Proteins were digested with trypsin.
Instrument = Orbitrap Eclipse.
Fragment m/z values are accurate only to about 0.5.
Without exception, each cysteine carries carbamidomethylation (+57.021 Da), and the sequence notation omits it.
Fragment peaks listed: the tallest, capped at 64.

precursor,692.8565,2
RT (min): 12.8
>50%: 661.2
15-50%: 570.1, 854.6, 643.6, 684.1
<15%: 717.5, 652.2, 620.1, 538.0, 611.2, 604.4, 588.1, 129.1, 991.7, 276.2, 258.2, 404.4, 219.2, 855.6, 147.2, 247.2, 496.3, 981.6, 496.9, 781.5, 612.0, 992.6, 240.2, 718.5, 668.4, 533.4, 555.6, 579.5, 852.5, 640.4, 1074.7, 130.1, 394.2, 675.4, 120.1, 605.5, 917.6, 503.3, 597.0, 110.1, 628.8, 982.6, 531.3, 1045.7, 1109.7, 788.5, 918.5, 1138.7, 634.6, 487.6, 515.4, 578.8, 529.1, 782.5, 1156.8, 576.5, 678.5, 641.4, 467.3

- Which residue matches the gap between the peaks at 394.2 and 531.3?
  Measured gap 137.1 versus residue mass 137.1: a match to histidine (H).

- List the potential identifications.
  VFM[Oxidation]HHLAEKEK 0.99

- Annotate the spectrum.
  147.2: y1; 276.2: y2; 404.4: y3; 533.4: y4; 604.4: y5; 717.5: y6; 854.6: y7; 991.7: y8; 1138.7: y9; 570.1: y9^2; 643.6: y10^2; 247.2: b2; 394.2: b3; 531.3: b4; 668.4: b5; 781.5: b6; 852.5: b7; 981.6: b8; 1109.7: b9; 620.1: b10^2; 129.1: y1-H2O; 258.2: y2-H2O; 515.4: y4-H2O; 219.2: a2; 503.3: a4; 640.4: a5; 684.1: parent-H2O^2; 110.1: imm(H); 120.1: imm(F); 605.5: y5 13C; 718.5: y6 13C; 782.5: b6 13C; 855.6: y7 13C; 982.6: b8 13C; 992.6: y8 13C

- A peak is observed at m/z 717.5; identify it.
  Ion: y6. m/z: 717.5. Corresponds to the last 6 residues (LAEKEK), charge 1+.